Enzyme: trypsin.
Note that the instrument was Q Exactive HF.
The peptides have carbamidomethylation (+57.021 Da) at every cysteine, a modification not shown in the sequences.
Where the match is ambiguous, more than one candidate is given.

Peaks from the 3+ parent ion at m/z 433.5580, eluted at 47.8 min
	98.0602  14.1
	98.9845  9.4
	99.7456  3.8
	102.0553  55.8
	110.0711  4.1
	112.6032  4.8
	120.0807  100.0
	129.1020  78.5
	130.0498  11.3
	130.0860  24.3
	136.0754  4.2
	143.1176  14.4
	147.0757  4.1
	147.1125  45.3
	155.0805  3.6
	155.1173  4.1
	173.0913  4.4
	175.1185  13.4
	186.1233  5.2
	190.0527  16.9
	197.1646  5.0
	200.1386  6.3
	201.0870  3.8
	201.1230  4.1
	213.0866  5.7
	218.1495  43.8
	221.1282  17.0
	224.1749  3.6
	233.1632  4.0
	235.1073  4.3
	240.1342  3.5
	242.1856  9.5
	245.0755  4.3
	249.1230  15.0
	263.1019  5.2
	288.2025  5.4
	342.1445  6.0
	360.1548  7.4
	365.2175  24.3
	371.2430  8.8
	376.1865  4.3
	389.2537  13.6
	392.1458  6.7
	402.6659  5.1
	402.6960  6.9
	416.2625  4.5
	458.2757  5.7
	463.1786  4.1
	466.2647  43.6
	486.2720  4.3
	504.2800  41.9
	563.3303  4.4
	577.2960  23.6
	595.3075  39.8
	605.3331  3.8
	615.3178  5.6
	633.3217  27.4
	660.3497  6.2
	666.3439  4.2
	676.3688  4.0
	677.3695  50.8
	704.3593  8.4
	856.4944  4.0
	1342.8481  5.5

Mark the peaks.
y1 +K 147.1125, y2 +A 218.1495, y3 +F 365.2175, y4 +T 466.2647, y5 +E 595.3075, y6 +A 666.3439, b2 +KL 242.1856, b3 +F 389.2537, b4 +D 504.2800, b5 +E 633.3217, b6 +A 704.3593, y1-H2O 129.1020, y1-NH3 130.0860, y2-H2O 200.1386, y2-NH3 201.1230, y5-H2O 577.2960, b2-H2O 224.1749, b3-H2O 371.2430, b3-H2O(2+) 186.1233, b4-H2O 486.2720, b5-H2O 615.3178, a6 676.3688, int EA-CO 173.0913, int EA 201.0870, int TF-CO 221.1282, int FD-CO 235.1073, int DE 245.0755, int TF 249.1230, int FD 263.1019, int LFD 376.1865, int FDE 392.1458, int FDEA 463.1786, imm E 102.0553, imm F 120.0807

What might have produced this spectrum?
KLFDEAETFAK
Estimated probability: 99%

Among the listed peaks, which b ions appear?
b2, b3, b4, b5 and b6.

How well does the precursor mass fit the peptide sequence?
The m/z calculates to 433.5591, so the error is -2.5 ppm.

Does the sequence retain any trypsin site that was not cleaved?
1 missed: after K1.